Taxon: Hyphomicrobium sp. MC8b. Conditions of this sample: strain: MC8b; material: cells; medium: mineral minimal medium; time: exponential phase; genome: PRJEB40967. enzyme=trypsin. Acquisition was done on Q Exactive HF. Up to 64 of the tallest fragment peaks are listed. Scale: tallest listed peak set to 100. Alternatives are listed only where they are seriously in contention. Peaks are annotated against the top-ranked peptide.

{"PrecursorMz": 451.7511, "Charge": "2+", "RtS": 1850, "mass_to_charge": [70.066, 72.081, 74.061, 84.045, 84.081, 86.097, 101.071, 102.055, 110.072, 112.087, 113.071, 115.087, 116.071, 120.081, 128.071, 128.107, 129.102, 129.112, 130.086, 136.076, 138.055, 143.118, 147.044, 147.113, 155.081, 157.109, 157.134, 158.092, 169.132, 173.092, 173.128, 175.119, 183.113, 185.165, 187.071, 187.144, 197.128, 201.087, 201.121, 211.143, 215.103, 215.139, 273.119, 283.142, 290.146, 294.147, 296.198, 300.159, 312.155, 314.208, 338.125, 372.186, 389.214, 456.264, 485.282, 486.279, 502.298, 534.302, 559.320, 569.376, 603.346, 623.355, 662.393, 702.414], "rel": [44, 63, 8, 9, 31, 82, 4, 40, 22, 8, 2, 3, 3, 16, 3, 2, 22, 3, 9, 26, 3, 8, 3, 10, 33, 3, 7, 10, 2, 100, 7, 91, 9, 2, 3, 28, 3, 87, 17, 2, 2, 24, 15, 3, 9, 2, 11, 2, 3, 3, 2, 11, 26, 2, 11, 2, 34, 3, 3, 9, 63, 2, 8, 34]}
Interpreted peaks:
m/z 72.08: V immonium
m/z 74.06: T immonium
m/z 84.05: E-H2O immonium
m/z 86.10: L/I immonium
m/z 102.06: E immonium
m/z 112.09: R-NH3 immonium
m/z 129.11: R immonium
m/z 157.11: y1-H2O
m/z 158.09: y1-NH3
m/z 173.09: a2
m/z 173.13: int(VT-CO)
m/z 175.12: y1
m/z 183.11: int(VT-H2O)
m/z 187.14: int(TL-CO)
m/z 197.13: int(TL-H2O)
m/z 201.09: b2
m/z 201.12: int(VT)
m/z 215.10: int(VD)
m/z 215.14: int(TL)
m/z 273.12: y2-NH3
m/z 290.15: y2
m/z 296.20: int(VTL-H2O)
m/z 300.16: b3
m/z 314.21: int(VTL)
m/z 372.19: y3-NH3
m/z 389.21: y3
m/z 502.30: y4
m/z 603.35: y5
m/z 702.41: y6
Candidate: AEVTLVDR
Posterior probability: 99%
Modifications: none | Elemental formula: C38H67N11O14 | Monoisotopic mass: 901.4869 Da | Precursor error: +0.8 ppm | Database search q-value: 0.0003 | Protein match: FAD-dependent pyridine nucleotide-disulfide oxidoreductase (HYPDE_24413, N0B0Y4) | Protein positions: 45-52 | Neutral mass: 901.488 Da | Order taken from the database: A1-E2